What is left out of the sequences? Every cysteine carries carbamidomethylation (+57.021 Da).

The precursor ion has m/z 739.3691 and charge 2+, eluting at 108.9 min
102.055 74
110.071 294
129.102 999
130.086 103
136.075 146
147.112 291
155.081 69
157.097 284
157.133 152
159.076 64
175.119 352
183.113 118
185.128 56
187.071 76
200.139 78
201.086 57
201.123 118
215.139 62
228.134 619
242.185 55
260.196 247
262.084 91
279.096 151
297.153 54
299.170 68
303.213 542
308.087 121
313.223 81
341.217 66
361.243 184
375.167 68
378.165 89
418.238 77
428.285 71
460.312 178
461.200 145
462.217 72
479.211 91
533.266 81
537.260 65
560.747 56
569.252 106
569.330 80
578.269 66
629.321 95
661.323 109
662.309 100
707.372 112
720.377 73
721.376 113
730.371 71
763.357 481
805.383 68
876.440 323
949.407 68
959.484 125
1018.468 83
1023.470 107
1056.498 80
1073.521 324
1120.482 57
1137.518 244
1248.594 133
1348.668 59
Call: GVAINM[+15.9949]ITEDDKR
Certainty: near certain
PTMs: oxidation on M6 | Matched intensity: 59% | Backbone bonds with an ion: 11 of 12 | Source protein: RNA helicase (eif4a1a, Q802C9) | Protein positions: 370-382 | Protein's organism: Danio rerio | Neutral mass: 1476.724 Da | Residues the ladder does not order: G1-V2
Fragment assignments:
mz,ion
129.102,a2
228.134,b3
303.213,y2
763.357,y6
175.119,y1
1073.521,y9-CH4SO
876.440,y7
157.097,b2
1137.518,y9
157.133,internal-AI-CO
707.372,parent-CH4SO^2
661.323,y11^2
1023.470,y8
662.309,y5
629.321,y11-CH4SO^2
262.084,internal-NM[+15.9949]
533.266,y4
313.223,a4
200.139,a3
418.238,y3
102.055,imm E
299.170,internal-AIN
375.167,internal-INM[+15.9949]
341.217,b4
215.139,internal-IT
1120.482,y9-NH3
560.747,y9-NH3^2
185.128,internal-AI

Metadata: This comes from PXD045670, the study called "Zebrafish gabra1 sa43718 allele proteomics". The material is from Danio rerio. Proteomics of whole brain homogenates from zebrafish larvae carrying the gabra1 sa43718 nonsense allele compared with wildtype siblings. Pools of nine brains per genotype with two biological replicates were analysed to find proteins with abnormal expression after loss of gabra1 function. Conditions of this sample: material: whole brain homogenate. Digestion was done with trypsin. The measurements were made on Q Exactive.